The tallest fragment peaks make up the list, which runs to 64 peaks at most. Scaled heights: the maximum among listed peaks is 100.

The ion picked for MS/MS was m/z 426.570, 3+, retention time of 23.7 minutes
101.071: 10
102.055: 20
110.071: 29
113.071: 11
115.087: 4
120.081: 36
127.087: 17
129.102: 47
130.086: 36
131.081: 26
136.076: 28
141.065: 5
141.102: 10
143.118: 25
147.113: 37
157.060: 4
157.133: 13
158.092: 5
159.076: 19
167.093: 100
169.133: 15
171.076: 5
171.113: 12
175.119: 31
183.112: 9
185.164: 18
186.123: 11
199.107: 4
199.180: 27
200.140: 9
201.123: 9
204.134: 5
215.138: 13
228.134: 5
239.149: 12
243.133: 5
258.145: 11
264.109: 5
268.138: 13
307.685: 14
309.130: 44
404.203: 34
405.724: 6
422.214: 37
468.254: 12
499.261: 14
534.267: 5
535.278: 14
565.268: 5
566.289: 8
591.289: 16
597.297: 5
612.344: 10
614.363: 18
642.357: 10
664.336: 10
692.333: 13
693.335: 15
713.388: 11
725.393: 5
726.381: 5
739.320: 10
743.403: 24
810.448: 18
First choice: H[+57.0215]NLIEVRPDK
Estimated probability: 40%
Other contenders: [+57.0215]-HNLIEVRPDK 30%
Peak identities for the leading candidate:
* 147.113 = y1 +K
* 614.363 = y5
* 307.685 = y5^2+
* 743.403 = y6 +E
* 309.130 = b2 +H[+57.0215]N
* 422.214 = b3 +L
* 664.336 = b5 +IE
* 129.102 = y1-H2O
* 130.086 = y1-NH3
* 725.393 = y6-H2O
* 726.381 = y6-NH3
* 404.203 = b3-H2O
* 167.093 = a1
* 468.254 = internal-VRPD
* 102.055 = imm(E)
* 110.071 = imm(H)

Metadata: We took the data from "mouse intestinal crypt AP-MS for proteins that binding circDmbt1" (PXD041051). Sample: Mus musculus. Sample conditions: material: intestinal crypt protein extract; treatment: circDmbt1 RNA probe pull-down; extract: biotin RNA probe pull-down eluate. Digestion protease: trypsin. Instrument and fragmentation method: Q Exactive, HCD.